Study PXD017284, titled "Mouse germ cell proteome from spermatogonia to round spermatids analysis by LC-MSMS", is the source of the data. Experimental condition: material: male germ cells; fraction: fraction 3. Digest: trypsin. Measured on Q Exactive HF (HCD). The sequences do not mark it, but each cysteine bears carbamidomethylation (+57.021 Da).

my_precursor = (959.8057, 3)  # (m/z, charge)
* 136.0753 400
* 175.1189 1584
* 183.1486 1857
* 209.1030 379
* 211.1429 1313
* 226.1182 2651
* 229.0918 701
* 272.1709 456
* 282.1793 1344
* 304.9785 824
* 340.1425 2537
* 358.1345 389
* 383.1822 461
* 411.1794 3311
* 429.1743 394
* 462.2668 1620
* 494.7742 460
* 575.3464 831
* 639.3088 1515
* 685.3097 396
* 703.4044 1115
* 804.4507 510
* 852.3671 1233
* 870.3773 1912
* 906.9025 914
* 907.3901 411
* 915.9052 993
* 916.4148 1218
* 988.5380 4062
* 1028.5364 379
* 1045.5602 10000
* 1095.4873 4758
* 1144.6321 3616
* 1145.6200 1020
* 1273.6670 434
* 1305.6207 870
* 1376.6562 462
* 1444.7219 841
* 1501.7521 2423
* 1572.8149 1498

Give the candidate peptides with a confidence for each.
  AMHAPSTSSPQPLAGGNEVGPSTQLSSLR (prob. 99%)

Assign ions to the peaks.
175.12: y1+, 183.15: PL-CO internal, 209.10: HA internal, 211.14: PL internal, 226.12: PQ internal, 229.09: GGN internal, 282.18: PLA internal, 340.14: b3+, 358.13: GGNE internal, 383.18: a4+, 411.18: b4+, 462.27: y4+, 494.77: y9++, 575.35: y5+, 703.40: y6+, 804.45: y7+, 852.37: b9-H2O+, 870.38: b9+, 988.54: y9+, 1028.54: y10-NH3+, 1045.56: y10+, 1095.49: b11+, 1144.63: y11+, 1273.67: y12+, 1305.62: b13+, 1376.66: b14+, 1444.72: y14+, 1501.75: y15+, 1572.81: y16+

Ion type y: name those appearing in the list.
y1, y4, y5, y6, y7, y9, y10, y11, y12, y14, y15 and y16.